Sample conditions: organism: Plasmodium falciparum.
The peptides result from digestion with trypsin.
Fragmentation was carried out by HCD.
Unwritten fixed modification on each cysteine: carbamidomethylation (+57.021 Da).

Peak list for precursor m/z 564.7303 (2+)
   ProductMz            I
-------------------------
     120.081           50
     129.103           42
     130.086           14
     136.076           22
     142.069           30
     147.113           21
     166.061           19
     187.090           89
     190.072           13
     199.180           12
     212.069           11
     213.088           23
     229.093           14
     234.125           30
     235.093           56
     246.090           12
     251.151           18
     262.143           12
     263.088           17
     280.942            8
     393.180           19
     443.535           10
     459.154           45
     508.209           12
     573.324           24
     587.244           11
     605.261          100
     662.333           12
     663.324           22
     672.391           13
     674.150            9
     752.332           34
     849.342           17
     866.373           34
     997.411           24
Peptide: MMNFPDMDK
Conf.: very strong
PTMs: none | Molecular formula: C47H73N11O15S3 | Calculated mass: 1127.4450 Da | Backbone bonds with an ion: 8 of 8 | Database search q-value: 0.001 | Specificity: one end was not made by the enzyme | Residues the ladder does not order: none
Ions assigned: {"605.261": "y5", "235.093": "a2", "120.081": "immonium F", "459.154": "int(PDMD)", "129.103": "y1-H2O", "866.373": "y7", "752.332": "y6", "997.411": "y8", "213.088": "int(PD)", "147.113": "y1", "393.180": "y3", "263.088": "b2", "849.342": "y7-NH3", "130.086": "y1-NH3", "246.090": "int(MN)", "262.143": "y2", "508.209": "y4", "587.244": "y5-H2O"}